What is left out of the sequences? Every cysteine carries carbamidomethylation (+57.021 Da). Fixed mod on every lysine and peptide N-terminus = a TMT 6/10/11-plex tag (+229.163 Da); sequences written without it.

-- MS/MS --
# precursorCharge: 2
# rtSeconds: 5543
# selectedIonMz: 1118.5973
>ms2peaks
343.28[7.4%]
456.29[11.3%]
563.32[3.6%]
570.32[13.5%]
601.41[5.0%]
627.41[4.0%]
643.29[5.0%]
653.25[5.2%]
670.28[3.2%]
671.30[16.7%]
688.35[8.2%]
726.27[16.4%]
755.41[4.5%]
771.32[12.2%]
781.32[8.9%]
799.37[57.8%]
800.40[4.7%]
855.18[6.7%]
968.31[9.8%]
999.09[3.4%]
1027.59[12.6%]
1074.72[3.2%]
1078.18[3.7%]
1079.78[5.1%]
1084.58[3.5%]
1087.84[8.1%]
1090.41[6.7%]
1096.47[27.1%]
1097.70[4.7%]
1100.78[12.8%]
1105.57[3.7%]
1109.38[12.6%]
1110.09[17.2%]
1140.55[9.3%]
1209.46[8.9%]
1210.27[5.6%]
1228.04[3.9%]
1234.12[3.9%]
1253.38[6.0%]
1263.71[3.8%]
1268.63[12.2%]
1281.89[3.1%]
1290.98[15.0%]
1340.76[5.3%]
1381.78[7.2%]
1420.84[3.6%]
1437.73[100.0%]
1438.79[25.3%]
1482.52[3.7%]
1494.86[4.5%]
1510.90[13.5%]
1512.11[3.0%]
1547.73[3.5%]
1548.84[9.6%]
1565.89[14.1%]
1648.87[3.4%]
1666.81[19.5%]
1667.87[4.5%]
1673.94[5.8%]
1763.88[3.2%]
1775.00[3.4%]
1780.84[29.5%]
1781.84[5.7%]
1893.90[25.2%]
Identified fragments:
- y5, 563.32
- y6 +Y, 726.27
- y7 +E, 855.18
- y8 +L, 968.31
- y9 +Q, 1096.47
- y10 +L, 1209.46
- y11 +M, 1340.76
- y12 +P, 1437.73
- y13 +Q, 1565.89
- y14 +T, 1666.81
- y15 +N, 1780.84
- y16 +L, 1893.90
- b1 +L, 343.28
- b2 +L, 456.29
- b3 +N, 570.32
- b4 +T, 671.30
- b5 +Q, 799.37
- b7 +PM, 1027.59
- b8 +L, 1140.55
- b9 +Q, 1268.63
- b10 +L, 1381.78
- b11 +E, 1510.90
- b12 +Y, 1673.94
- b13 +T, 1775.00
- y13-18, 1547.73
- y14-18, 1648.87
- y15-17, 1763.88
- b4-18, 653.25
- b5-18, 781.32
- a4, 643.29
- a5, 771.32
- parent-18(2+), 1109.38
- b5 13C, 800.40
- y10 13C, 1210.27
- y12 13C, 1438.79
- y14 13C, 1667.87
- y15 13C, 1781.84
Candidate peptides:
- LLNTQPMLQLEYTATDR (prob. 99%)
Molecular formula: C95[13C]4H163N24[15N]O31S; Calculated monoisotopic mass: 2235.1772 Da; Measured neutral mass: 2235.180 Da; Order taken from the database: A14-R17

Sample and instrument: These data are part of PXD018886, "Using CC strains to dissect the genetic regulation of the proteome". The sample was obtained from Mus musculus. Sample details: material: liver; strain: Collaborative Cross inbred strains (mixed); mixed: 10 Collaborative Cross mice of both sexes plus pooled reference channel. Digest: trypsin. Precursors were fragmented using CID; instrument: Orbitrap Fusion Lumos. MS2 resolution: low (0.5 m/z tolerance).